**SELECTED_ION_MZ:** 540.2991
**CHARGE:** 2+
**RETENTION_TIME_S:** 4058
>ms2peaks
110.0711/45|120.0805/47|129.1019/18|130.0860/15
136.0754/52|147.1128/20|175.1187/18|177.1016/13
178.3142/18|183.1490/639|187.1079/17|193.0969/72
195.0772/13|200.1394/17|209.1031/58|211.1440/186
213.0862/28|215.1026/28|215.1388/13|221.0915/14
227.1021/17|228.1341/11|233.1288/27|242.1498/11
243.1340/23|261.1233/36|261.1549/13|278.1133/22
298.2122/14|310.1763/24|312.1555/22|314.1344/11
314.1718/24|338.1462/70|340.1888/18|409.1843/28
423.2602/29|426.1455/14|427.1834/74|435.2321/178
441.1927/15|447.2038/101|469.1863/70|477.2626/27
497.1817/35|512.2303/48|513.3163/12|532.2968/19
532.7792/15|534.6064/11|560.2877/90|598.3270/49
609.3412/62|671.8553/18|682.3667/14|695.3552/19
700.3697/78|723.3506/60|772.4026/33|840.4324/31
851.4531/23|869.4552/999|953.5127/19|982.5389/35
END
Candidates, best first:
- PIPYWLYK (firm)
Modified residues: none | Molecular formula: C57H78N10O11 | Calculated monoisotopic mass: 1078.5852 Da | Matched intensity: 67% | Bonds covered: 7 of 7 | Precursor neutral mass: 1078.584 Da | Order not fixed by the main ion series: none
Labelled peaks: y1-18 (129.1019); y1-17 (130.0860); immonium Y (136.0754); y1 (147.1128); a2 (183.1490); b2 (211.1440); PY-28 internal (233.1288); PY internal (261.1233); y2 (310.1763); y3 (423.2602); y6^2 (435.2321); PYW internal (447.2038); IPYW internal (560.2877); y4 (609.3412); PYWLY internal (723.3506); y5 (772.4026); y6 (869.4552); y7 (982.5389)

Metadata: Organisms in this study: Yarrowia lipolytica and Rhodotorula toruloides. Conditions of this sample: strain: IFO0880; material: cells; method: label-free data-dependent acquisition, Orbitrap Fusion Lumos. Digest: trypsin. Which fragmentation method? HCD.